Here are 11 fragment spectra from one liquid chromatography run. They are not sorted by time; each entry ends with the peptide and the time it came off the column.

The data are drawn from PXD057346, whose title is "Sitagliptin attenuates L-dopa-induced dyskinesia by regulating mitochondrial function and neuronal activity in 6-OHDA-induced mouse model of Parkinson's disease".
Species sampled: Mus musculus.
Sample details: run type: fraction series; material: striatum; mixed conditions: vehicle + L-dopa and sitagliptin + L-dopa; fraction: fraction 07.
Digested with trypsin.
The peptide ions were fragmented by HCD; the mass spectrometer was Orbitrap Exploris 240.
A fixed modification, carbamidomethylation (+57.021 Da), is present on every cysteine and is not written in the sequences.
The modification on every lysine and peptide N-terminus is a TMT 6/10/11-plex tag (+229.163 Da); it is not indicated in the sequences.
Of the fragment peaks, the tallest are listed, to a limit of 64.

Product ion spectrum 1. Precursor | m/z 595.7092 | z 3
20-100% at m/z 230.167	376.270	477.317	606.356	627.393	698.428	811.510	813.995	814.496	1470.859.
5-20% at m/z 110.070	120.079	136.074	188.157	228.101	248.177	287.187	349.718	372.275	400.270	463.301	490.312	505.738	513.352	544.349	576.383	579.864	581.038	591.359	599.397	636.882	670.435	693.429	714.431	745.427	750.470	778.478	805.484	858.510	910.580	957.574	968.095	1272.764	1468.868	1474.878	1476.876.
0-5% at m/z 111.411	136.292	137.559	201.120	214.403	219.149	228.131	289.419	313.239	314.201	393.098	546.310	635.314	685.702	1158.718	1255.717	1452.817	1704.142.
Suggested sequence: GLLNAIVIRETK
ID confidence: 0.99
Other candidates: n/a
Assigned peaks: tag ion 230.17 | b5 698.43 | b4 627.39 | b6 811.51 | y1 376.27 | y3 606.36 | y2 477.32 | y5-NH3 858.51 | y4-NH3 745.43 | b3 513.35 | b2 400.27 | b7 910.58 | b1 287.19 | y6-NH3 957.57 | y7 2+ 544.35 | a5 670.44 | a2 372.28 | y10 2+ 693.43 | y8 2+ 579.86 | y9 1272.76 | y9 2+ 636.88 | a4 599.40 | y8 1158.72
Recorded at 71.4 min

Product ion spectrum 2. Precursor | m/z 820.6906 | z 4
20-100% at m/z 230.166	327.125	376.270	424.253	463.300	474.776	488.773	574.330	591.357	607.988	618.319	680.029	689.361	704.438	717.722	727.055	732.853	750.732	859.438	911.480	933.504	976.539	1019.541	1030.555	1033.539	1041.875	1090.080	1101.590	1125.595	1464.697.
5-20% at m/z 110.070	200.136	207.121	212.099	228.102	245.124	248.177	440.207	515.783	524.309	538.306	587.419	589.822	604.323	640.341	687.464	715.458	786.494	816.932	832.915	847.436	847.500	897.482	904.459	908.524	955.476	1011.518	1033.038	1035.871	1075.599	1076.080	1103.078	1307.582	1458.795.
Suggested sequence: KMEEVCGGDKPFLAPNDLQSK
ID confidence: 0.99
Other candidates: n/a
Assigned peaks: y7 1030.56 | y2 463.30 | tag ion 230.17 | b12 3+ 689.36 | y3 591.36 | b9 2+ 732.85 | b13 3+ 727.06 | y4 704.44 | b4 2+ 488.77 | int PND 327.13 | b14 3+ 750.73 | b14 2+ 1125.60 | b13 2+ 1090.08 | b9 1464.70 | b12 2+ 1033.54 | y1 376.27 | b10 2+ 911.48 | y8 1101.59 | b3 2+ 424.25 | b10 3+ 607.99 | y6 933.50 | b6 2+ 618.32 | b4 976.54 | y3-NH3 574.33 | b17 3+ 859.44 | y12 2+ 908.52 | b5 2+ 538.31 | b3 847.50 | int KPFL 715.46 | b11 3+ 640.34 | int PN 212.10 | b1 587.42 | b5 1075.60 | y7 2+ 515.78 | y11 1458.80 | y16 2+ 1103.08 | int PNDL 440.21 | int PF 245.12
Recorded at 64.8 min

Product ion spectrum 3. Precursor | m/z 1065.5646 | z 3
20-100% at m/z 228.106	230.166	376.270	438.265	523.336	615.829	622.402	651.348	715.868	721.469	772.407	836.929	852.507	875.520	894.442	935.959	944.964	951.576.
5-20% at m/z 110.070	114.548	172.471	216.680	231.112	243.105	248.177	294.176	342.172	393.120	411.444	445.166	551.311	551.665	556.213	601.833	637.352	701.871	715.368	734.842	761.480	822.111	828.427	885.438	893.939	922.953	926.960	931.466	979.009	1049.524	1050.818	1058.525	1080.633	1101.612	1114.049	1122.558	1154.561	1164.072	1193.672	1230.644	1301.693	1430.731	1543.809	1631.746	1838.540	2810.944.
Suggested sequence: SSKNPEEAELEDTLNQVMVVFK
ID confidence: 0.99
Other candidates: n/a
Assigned peaks: b12 2+ 894.44 | b9 2+ 715.87 | y3 622.40 | y2 523.34 | y5 852.51 | b7 2+ 615.83 | y1 376.27 | y4 721.47 | tag ion 230.17 | b8 2+ 651.35 | b10 2+ 772.41 | b11 2+ 836.93 | b4 875.52 | b13-H2O 2+ 935.96 | y6 951.58 | b13 2+ 944.96 | b4 2+ 438.27 | b6 2+ 551.31 | b15 2+ 1058.53 | int NQ 243.11 | y8 1193.67 | b16 2+ 1122.56 | b9 1430.73 | int NQV 342.17 | b7 1230.64 | b6 1101.61 | b15-H2O 2+ 1049.52 | b12-H2O 2+ 885.44 | b3 761.48 | b16-NH3 2+ 1114.05 | b8 1301.69 | int VM 231.11 | b10 1543.81 | int PEEAE 556.21
Recorded at 111.4 min

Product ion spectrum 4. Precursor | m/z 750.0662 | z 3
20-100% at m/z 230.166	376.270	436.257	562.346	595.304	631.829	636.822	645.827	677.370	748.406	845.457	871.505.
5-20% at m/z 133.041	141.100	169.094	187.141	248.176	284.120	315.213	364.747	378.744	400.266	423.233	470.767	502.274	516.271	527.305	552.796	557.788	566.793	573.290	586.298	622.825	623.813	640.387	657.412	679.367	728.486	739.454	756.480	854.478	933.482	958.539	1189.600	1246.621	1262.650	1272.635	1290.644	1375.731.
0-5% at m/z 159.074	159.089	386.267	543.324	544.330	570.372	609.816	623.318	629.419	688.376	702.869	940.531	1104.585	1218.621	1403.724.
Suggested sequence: RGTLVDCTGTLPADWK
ID confidence: 0.99
Other candidates: n/a
Assigned peaks: y5 845.46 | y2 562.35 | b6 2+ 436.26 | y3 677.37 | y4 748.41 | b10-H2O 2+ 636.82 | b6 871.51 | y1 376.27 | b9 2+ 595.30 | tag ion 230.17 | b10 2+ 645.83 | a11 1375.73 | int PAD 284.12 | int PA-CO 141.10 | a10 1262.65 | b7 2+ 516.27 | b10-H2O 1272.64 | b8 2+ 566.79 | b4-NH3 640.39 | b10 1290.64 | int PA 169.09 | b6-NH3 854.48 | y5 2+ 423.23 | b9 1189.60 | y6-H2O 2+ 470.77 | b5 756.48 | b4 657.41 | b5-NH3 739.45 | a5 728.49 | imm. C(cam) 133.04 | b9-H2O 2+ 586.30 | b3-NH3 527.31 | b8-H2O 2+ 557.79 | b5 2+ 378.74 | y6 958.54 | int GT 159.07 | b3 544.33 | y6-H2O 940.53 | b11 1403.72 | b1 386.27 | imm. W 159.09 | a4 629.42
Recorded at 64.4 min

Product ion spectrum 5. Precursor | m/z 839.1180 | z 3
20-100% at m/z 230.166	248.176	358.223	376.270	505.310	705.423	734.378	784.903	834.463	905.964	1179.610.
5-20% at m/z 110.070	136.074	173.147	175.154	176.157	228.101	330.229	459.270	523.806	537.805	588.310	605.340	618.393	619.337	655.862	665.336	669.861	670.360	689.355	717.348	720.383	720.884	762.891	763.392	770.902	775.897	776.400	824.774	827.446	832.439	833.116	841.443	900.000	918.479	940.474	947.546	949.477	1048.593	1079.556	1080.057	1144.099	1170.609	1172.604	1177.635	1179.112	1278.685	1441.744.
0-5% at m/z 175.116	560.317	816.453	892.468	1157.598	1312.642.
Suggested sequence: QTEEKYTETLESIEK
ID confidence: 0.99
Other candidates: n/a
Assigned peaks: tag ion 230.17 | y4 705.42 | y1 376.27 | y2 505.31 | b8 2+ 734.38 | y5 834.46 | b9 2+ 784.90 | b11 2+ 905.96 | b1 358.22 | b4 717.35 | y3 618.39 | y6 947.55 | y7 1048.59 | b5 2+ 537.81 | y14 2+ isotope 1080.06 | b7 2+ isotope 670.36 | b3 588.31 | y9 1278.69 | b12-H2O 2+ 940.47 | b10 2+ 841.44 | b9-H2O 2+ isotope 776.40 | a1 330.23 | parent-H2O 3+ 833.12 | b12 2+ 949.48 | b9-H2O 2+ 775.90 | y14 2+ 1079.56 | y8 1177.64 | b7 2+ 669.86 | b6 2+ 619.34 | y10 1441.74 | b10-H2O 2+ 832.44 | b2 459.27 | imm. Y 136.07 | y11 2+ 900.00 | a4 689.36 | a3 560.32 | y5-H2O 816.45
Recorded at 63.6 min

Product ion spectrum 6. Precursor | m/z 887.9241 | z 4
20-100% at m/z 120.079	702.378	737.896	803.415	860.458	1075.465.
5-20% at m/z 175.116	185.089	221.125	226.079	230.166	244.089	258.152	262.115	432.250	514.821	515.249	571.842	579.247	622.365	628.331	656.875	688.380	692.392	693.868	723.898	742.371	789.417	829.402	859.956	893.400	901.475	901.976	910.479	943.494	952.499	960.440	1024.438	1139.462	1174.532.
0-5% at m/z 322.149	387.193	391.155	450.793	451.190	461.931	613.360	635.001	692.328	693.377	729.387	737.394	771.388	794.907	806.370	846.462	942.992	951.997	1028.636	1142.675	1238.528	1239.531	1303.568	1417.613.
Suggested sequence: LKEAQNTCAMLTTFNEVDMSNIQEM(ox)R
ID confidence: 0.99
Other candidates: n/a
Assigned peaks: b9 2+ 737.90 | b10 2+ 803.42 | b8 2+ 702.38 | imm. F 120.08 | y9-CH4SO 1075.47 | b11 2+ isotope 860.46 | b11 2+ 859.96 | y7-CH4SO 829.40 | b7 2+ 622.37 | b12-H2O 2+ isotope 901.98 | y8-CH4SO 960.44 | b12-H2O 2+ 901.48 | b6 2+ 571.84 | y10-CH4SO 1174.53 | y9 1139.46 | int NE 244.09 | y7 893.40 | y4-CH4SO 515.25 | y6-CH4SO 742.37 | y4 579.25 | b5 2+ 514.82 | b13-H2O 2+ isotope 952.50 | y1 175.12 | y2-CH4SO 258.15 | b12 2+ 910.48 | y5-CH4SO 628.33 | tag ion 230.17 | int FN 262.12 | b8-NH3 2+ 693.87 | int NE-H2O 226.08 | y8 1024.44 | y3 451.19 | y6 806.37 | b13-H2O 2+ 952.00 | b8-H2O 2+ 693.38 | b9-NH3 2+ 729.39 | y3-CH4SO 387.19 | b4 2+ 450.79 | y2 322.15 | b10-NH3 2+ 794.91 | y12-CH4SO 1417.61 | b7-H2O 2+ 613.36 | b6 1142.68 | y5 692.33 | y11-CH4SO 1303.57 | int FNE 391.16 | y10 isotope 1239.53 | y10 1238.53 | b5 1028.64
Recorded at 83.9 min

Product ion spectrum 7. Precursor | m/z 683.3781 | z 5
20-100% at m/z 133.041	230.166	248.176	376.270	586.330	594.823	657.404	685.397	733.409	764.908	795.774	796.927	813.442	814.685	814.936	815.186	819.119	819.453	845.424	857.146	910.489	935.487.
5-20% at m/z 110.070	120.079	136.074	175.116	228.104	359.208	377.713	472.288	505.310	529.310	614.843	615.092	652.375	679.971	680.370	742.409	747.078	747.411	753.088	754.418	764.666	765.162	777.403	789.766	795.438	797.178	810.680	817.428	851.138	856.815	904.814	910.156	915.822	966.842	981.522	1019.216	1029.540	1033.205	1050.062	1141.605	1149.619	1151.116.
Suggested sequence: EIGGVCIAQSQKIPREPRPGEFEK
ID confidence: 0.99
Other candidates: n/a
Assigned peaks: y8 2+ 594.82 | b5 685.40 | b4 586.33 | y17 3+ isotope 819.45 | imm. C(cam) 133.04 | tag ion 230.17 | b6 845.42 | y17 3+ 819.12 | y16 3+ isotope 795.77 | y19 3+ isotope 910.49 | y18 3+ isotope 857.15 | a5 657.40 | y1 376.27 | y6 935.49 | b1 359.21 | y11-NH3 2+ 777.40 | y16 3+ 795.44 | b16 3+ 742.41 | y18 3+ 856.82 | y3 652.38 | b3 529.31 | imm. F 120.08 | y19 3+ 910.16 | b2 472.29 | b8 1029.54 | y2 505.31 | parent-NH3 5+ 679.97 | a6 817.43
Recorded at 56.6 min

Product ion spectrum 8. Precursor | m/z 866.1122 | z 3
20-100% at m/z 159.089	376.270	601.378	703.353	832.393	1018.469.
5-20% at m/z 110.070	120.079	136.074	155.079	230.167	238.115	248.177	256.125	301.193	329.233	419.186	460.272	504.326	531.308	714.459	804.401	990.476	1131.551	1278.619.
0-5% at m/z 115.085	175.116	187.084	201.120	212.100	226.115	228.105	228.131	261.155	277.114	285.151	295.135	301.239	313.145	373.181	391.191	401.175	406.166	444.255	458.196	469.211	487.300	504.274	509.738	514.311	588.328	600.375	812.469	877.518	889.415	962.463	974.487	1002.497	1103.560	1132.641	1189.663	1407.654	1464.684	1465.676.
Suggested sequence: VMAGDEWLFEGPGTYIPQK
ID confidence: 0.99
Other candidates: n/a
Assigned peaks: y3 601.38 | b6 832.39 | b7 1018.47 | y1 376.27 | imm. W 159.09 | b5 703.35 | tag ion 230.17 | imm. F 120.08 | b8 1131.55 | y4 714.46 | a7 990.48 | int PGT-H2O 238.12 | y2 504.33 | b2 460.27 | b9 1278.62 | y3 2+ 301.19 | a6 804.40 | int GP 155.08 | b3 531.31 | imm. Y 136.07 | int PGT 256.13 | int PGTY 419.19 | b1 329.23 | b10 1407.65 | y5 877.52 | int FE 277.11 | b11 isotope 1465.68 | int GPG 212.10 | a8 1103.56 | b4 588.33 | b11 1464.68 | y2-NH3 487.30 | a1 301.24 | int GPGT 313.15 | y8 1132.64 | int PQ 226.12 | y9 1189.66 | int LF 261.16
Recorded at 107.5 min

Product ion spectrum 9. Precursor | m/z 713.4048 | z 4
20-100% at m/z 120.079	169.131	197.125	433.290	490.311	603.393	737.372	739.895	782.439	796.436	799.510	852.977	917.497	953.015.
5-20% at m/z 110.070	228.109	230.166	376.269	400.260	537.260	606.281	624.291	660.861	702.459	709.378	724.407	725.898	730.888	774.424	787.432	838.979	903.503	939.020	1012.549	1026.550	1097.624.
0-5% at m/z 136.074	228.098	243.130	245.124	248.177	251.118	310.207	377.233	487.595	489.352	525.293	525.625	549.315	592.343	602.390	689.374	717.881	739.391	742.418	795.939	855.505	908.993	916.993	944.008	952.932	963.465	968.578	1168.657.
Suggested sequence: FCSLPEKGTLIEAFPVLGGK
ID confidence: 0.99
Other candidates: n/a
Assigned peaks: y3 490.31 | y4 603.39 | b12 2+ 917.50 | b10 2+ 796.44 | imm. F 120.08 | b13 2+ 953.02 | int PV-CO 169.13 | b9 2+ 739.90 | y6 799.51 | b4 737.37 | b11 2+ 852.98 | y2 433.29 | int PV 197.13 | tag ion 230.17 | b3 624.29 | y1 376.27 | y5 702.46 | b14 2+ 1026.55 | b9-H2O 2+ 730.89 | b7 2+ 660.86 | b2 537.26 | a4 709.38 | b10-H2O 2+ 787.43 | y6 2+ 400.26 | b3-H2O 606.28 | b8 2+ 689.37 | b1 377.23 | b12-NH3 2+ 908.99 | b6 963.47 | b13-H2O 2+ 944.01 | int PVL 310.21 | int IE 243.13 | int PEKGT 742.42 | int FP 245.12 | int PEKGTL 855.51
Recorded at 104.1 min

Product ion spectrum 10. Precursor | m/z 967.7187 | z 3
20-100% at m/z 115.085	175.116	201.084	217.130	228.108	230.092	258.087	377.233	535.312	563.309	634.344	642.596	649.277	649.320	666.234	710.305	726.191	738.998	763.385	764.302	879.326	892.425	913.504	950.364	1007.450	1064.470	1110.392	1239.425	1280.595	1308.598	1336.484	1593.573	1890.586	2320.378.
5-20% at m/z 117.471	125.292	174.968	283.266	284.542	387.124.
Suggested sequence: FWAEEDGPFPCPECADDCWQR
ID confidence: 0.99
Other candidates: n/a
Assigned peaks: b7 1064.47 | b6 1007.45 | int PC-CO 230.09 | y10 1336.48 | y4 649.28 | b4 763.39 | b3 634.34 | y5 764.30 | b2 563.31 | b5 892.43 | a9 1280.60 | int PC 258.09 | y8 1110.39 | b1 377.23 | y12 1593.57 | y9 1239.43 | y6 879.33 | a2 535.31 | y1 175.12 | y7 950.36 | b9 1308.60 | int AE 201.08 | int CPE 387.12
Recorded at 97.7 min

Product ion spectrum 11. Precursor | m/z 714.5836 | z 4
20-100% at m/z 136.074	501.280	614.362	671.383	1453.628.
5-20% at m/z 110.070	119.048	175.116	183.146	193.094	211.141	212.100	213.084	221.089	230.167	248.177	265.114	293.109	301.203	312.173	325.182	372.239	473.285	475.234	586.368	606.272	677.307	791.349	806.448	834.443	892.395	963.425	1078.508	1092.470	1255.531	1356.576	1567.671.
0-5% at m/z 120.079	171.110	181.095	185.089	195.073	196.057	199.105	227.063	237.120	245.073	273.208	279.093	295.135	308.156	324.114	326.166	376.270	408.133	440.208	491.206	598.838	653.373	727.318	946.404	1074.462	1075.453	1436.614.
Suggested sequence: AAEIGYEDPINPTYEATNAMYHR
ID confidence: 0.99
Other candidates: n/a
Assigned peaks: imm. Y 136.07 | b5 671.38 | b3 501.28 | b4 614.36 | y12 1453.63 | int PI-CO 183.15 | y8 963.43 | y9 1092.47 | y10 1255.53 | b8 1078.51 | int GY-CO 193.09 | y7 892.40 | y1 175.12 | b6 834.44 | int PIN 325.18 | b2 372.24 | a3 473.29 | y6 791.35 | int PI 211.14 | tag ion 230.17 | imm. H 110.07 | y3 475.23 | y5 677.31 | y4 606.27 | a6 806.45 | y11 1356.58 | b1 301.20 | a4 586.37 | int DP 213.08 | y13 1567.67 | y2 312.17 | int TY 265.11 | int YE 293.11 | int NP 212.10 | int GY 221.09 | int IG 171.11 | y12 2+ 727.32 | int PT 199.11 | int PT-H2O 181.10 | int TY-CO 237.12 | int DPI 326.17 | int DP-CO 185.09 | int ED 245.07 | a1 273.21 | y9-NH3 1075.45 | int PTYE 491.21 | y8-NH3 946.40 | int DPIN 440.21 | int ED-H2O 227.06 | b5-H2O 653.37 | y12-NH3 1436.61 | int YED 408.13 | y9-H2O 1074.46
Recorded at 70.5 min